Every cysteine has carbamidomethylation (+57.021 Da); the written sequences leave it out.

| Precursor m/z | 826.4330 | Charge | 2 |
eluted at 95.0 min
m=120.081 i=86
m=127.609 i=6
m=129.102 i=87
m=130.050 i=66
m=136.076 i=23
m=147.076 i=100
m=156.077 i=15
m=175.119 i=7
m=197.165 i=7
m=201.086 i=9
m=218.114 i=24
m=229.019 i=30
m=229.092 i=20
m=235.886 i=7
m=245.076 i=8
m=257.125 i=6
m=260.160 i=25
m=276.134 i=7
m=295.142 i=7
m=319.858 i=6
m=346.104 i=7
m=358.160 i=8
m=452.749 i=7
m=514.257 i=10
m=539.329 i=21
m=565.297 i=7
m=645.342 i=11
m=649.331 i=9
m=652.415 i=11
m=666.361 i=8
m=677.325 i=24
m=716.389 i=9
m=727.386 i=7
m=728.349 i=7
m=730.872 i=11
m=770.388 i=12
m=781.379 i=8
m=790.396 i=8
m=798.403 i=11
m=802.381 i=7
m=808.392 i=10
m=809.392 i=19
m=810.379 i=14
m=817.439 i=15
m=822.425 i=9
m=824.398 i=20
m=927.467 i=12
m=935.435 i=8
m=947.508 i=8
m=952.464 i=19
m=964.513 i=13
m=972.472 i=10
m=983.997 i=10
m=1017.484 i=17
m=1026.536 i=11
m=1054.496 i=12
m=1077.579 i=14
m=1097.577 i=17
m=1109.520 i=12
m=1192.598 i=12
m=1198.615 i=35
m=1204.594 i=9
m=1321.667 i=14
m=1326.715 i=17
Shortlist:
- KTSQTVATFLDELAQ	near certain, 99%
Modified residues: none; Formula: C72H118N18O26; Calculated mass: 1650.8465 Da; Share of listed intensity explained: 34%; Bond coverage: 8 of 14; Protein: Thimet oligopeptidase (THOP1, P52888); Protein's organism: Homo sapiens; Observed mass: 1650.851 Da; Stretches of unproven order: K1-A7
Fragment annotation: 147.08 -> y1, 120.08 -> F immonium, 130.05 -> y1-NH3, 218.11 -> y2, 817.44 -> b8, 1321.67 -> b12, 1077.58 -> b10, 964.51 -> b9, 1192.60 -> b11, 716.39 -> b7, 201.09 -> y2-NH3, 358.16 -> int. LDE

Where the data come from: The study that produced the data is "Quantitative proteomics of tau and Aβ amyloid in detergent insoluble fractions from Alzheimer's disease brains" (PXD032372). The sample is from Homo sapiens. Recorded for this sample: material: frontal cortex; clinical group: Alzheimer's disease. Digestion protease: Lys-N. The instrument was Orbitrap Eclipse, and the fragmentation method was HCD.